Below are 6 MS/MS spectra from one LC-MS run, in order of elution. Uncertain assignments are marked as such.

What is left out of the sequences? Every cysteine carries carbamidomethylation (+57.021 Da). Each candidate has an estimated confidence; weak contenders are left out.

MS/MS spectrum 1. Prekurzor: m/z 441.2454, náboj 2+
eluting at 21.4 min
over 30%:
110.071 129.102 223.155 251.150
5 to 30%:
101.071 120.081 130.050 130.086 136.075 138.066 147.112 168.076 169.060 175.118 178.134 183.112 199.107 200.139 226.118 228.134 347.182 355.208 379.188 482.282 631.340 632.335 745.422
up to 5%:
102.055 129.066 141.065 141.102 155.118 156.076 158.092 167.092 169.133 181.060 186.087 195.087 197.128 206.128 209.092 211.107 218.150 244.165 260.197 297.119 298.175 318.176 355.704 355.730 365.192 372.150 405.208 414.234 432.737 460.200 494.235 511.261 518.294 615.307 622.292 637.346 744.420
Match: HLNEQLK
ID confidence: confident, 99%
Assignments: immonium Q (101.071); immonium E (102.055); immonium H (110.071); y1-H2O (129.102); y1-NH3 (130.086); y1 (147.112); internal LN-CO (200.139); a2 (223.155); internal LN (228.134); b2 (251.150); y2 (260.197); b3-H2O (347.182); b3 (365.192); internal NEQ (372.150); b4 (494.235); b5 (622.292); y5 (631.340); y6 (744.420)

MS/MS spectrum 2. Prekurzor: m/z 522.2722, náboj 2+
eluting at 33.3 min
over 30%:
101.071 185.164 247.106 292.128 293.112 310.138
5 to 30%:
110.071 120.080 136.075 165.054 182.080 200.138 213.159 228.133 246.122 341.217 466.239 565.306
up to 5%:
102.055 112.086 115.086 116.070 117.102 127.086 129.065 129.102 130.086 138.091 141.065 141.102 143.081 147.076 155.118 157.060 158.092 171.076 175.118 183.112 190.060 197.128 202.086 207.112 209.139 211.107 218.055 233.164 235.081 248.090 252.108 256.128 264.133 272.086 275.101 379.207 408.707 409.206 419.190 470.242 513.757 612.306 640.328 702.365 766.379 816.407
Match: NLNHVSFGR
ID confidence: probable, 90%
Assignments: immonium H (110.071); immonium R-NH3 (112.086); immonium F (120.080); y1-NH3 (158.092); y1 (175.118); a2 (200.138); b2-NH3 (211.107); b2 (228.133); y3 (379.207); y7^2 (408.707); y4 (466.239); precursor-NH3^2 (513.757); y5 (565.306); y6 (702.365); y7 (816.407)

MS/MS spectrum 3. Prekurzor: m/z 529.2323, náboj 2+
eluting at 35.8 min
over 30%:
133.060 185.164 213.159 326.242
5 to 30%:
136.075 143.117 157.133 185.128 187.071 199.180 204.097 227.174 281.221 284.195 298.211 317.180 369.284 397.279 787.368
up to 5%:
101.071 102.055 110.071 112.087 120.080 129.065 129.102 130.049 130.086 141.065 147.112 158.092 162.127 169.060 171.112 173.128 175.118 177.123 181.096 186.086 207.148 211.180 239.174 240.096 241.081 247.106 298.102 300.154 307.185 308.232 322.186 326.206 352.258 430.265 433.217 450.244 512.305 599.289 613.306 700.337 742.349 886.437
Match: EGEEYQFR
ID confidence: probable, 90%
Assignments: immonium Q (101.071); a1 (102.055); immonium R-NH3 (112.087); immonium F (120.080); immonium Y (136.075); y1-NH3 (158.092); b2-H2O (169.060); y1 (175.118); b2 (187.071); b3-H2O (298.102); y2 (322.186); y3-NH3 (433.217); y3 (450.244); y4 (613.306); y5 (742.349)

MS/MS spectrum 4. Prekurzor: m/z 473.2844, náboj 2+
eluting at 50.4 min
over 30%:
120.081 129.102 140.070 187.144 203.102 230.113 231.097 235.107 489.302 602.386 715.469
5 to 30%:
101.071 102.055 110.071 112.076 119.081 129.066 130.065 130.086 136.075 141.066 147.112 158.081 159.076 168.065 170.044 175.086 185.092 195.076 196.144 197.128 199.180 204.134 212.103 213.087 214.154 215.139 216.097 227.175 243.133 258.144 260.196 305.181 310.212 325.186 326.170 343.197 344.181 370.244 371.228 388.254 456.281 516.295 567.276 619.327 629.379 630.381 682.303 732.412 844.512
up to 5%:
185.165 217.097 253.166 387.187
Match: TELLTQLK
ID confidence: confident, 99%
Assignments: immonium Q (101.071); immonium E (102.055); y1-H2O (129.102); y1-NH3 (130.086); y1 (147.112); a2 (203.102); b2-H2O (213.087); b2 (231.097); y2 (260.196); internal LTQ-H2O (325.186); b3-H2O (326.170); internal LTQ (343.197); b3 (344.181); y3-H2O (370.244); y3-NH3 (371.228); y3 (388.254); internal LLTQ (456.281); y4 (489.302); y5 (602.386); y6 (715.469); y7 (844.512)

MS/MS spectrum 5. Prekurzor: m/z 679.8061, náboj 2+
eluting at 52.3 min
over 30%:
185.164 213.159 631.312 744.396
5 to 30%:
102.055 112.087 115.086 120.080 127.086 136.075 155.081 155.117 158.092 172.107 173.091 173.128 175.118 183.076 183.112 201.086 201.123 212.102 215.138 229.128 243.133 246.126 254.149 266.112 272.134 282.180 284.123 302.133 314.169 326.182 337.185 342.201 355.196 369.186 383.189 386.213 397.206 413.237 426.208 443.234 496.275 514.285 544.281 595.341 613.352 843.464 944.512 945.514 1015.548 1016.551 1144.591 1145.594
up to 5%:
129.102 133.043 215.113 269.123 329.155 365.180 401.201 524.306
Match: CLQEYFQQDK
ID confidence: possible, 60%
Close rivals: anything else (possible, 40%)
Assignments: immonium E (102.055); immonium F (120.080); y1-H2O (129.102); a1 (133.043); immonium Y (136.075); a2 (246.126)
Probable second peptide in the scan: VLEATVISTGPGGR (2+), giving y1 (175.118); b2 (213.159); b3 (342.201); y4 (386.213); b4 (413.237); y5 (443.234); b5 (514.285); y6 (544.281); b6 (613.352); y7 (631.312); y8 (744.396); y9 (843.464); y10 (944.512); y11 (1015.548); y12 (1144.591)

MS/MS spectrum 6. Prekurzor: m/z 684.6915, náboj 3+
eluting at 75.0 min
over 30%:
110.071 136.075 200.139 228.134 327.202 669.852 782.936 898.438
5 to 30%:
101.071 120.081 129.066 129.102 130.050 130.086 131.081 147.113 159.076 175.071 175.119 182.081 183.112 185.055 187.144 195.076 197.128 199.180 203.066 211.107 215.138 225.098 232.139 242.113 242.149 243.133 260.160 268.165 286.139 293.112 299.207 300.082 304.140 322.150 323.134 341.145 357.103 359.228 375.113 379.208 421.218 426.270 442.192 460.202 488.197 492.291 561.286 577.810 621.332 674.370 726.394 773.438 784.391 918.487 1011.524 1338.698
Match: DSDGIIIPSHVAQLETGTAK
ID confidence: probable, 90%
Assignments: immonium Q (101.071); immonium H (110.071); y1-H2O (129.102); y1-NH3 (130.086); y1 (147.113); a2 (175.071); b2-H2O (185.055); y2-H2O (200.139); b2 (203.066); internal DGI (286.139); b3-H2O (300.082); internal PSH-H2O (304.140); internal PSH (322.150); b4-H2O (357.103); b4 (375.113); internal PSHV (421.218); a5 (460.202); b5 (488.197); y11^2 (577.810); y12^2 (621.332); y13^2 (669.852); y14^2 (726.394); y15^2 (782.936); y9 (918.487); y13 (1338.698)

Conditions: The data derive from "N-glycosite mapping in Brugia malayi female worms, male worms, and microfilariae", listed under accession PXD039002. Sample from Brugia malayi. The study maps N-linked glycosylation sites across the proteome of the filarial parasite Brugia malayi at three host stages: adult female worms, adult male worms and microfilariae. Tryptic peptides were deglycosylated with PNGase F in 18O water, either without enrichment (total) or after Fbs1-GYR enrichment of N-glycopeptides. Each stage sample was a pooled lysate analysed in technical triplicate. Conditions of this sample: material: microfilariae; time: microfilariae; treatment: PNGase F deglycosylation in 18O water; extract: total tryptic peptides (no enrichment). Digestion was done with trypsin. Instrument and fragmentation method: Q Exactive, HCD.